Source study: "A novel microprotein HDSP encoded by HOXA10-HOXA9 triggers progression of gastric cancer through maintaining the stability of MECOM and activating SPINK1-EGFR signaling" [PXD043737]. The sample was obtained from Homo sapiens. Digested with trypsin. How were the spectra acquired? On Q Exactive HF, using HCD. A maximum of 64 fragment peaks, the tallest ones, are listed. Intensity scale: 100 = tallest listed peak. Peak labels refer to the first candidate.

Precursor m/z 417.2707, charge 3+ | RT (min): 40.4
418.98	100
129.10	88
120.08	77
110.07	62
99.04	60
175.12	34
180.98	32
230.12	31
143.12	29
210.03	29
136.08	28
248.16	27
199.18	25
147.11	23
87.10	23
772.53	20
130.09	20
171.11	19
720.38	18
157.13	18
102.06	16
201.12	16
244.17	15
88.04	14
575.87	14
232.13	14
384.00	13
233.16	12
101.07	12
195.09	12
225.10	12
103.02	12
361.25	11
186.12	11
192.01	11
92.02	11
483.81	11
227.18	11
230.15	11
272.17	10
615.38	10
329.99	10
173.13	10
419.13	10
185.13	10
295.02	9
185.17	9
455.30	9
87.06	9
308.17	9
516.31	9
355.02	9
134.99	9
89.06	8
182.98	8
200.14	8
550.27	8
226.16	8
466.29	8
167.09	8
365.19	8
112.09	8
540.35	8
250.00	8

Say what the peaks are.
110.07 imm H, 129.10 y(1)-H2O, 130.09 y(1)-NH3, 143.12 a(2), 147.11 y(1), 171.11 b(2), 230.15 y(2)-H2O, 248.16 y(2), 308.17 internal LGH, 361.25 y(3), 365.19 internal LGHG, 455.30 y(8)++, 483.81 y(9)++, 540.35 y(10)++, 575.87 y(11)++, 772.53 y(7)

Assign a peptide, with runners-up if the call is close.
VALGHGLKLLTK
Confidence: almost certain

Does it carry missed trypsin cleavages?
The number of missed sites is 1: after K8.